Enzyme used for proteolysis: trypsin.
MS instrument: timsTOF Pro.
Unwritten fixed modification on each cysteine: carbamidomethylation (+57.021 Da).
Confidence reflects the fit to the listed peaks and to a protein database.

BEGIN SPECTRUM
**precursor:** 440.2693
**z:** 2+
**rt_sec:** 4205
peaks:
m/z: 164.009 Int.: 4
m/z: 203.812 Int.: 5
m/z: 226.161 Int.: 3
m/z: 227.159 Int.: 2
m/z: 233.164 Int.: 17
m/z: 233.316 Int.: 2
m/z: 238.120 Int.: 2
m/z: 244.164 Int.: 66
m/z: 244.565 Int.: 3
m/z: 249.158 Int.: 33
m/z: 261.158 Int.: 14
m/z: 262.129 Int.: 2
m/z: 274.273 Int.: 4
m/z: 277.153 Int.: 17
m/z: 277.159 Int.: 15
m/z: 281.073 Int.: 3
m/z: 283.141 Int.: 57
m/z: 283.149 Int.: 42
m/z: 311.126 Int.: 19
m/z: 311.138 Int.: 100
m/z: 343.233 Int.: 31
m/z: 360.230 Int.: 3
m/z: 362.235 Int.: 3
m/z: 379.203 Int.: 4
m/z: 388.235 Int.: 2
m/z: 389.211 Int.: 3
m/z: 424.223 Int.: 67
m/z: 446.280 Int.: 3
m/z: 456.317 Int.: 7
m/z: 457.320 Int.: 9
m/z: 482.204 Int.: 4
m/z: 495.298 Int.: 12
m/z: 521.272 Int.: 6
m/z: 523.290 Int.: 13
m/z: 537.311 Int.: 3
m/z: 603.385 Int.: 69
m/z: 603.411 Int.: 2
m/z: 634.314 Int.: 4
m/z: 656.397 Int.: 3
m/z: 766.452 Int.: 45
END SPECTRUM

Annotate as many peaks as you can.
| m/z | ion |
|---|---|
| 244.16 | y2 |
| 343.23 | y3 |
| 456.32 | y4 |
| 603.39 | y5 |
| 766.45 | y6 |
| 277.15 | b2 |
| 424.22 | b3 |
| 537.31 | b4 |
| 249.16 | a2 |
| 233.16 | internal-FL-CO |
| 261.16 | internal-FL |
| 283.14 | internal-YF-CO |
| 311.14 | internal-YF |
| 360.23 | internal-FLV |
| 523.29 | internal-YFLV |

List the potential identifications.
IYFLVPK, 99%

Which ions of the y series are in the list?
y2, y3, y4, y5 and y6.

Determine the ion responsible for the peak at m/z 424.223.
The ion b3 accounts for m/z 424.223: the first 3 residues (IYF), charge 1+.

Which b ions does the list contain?
b2, b3 and b4.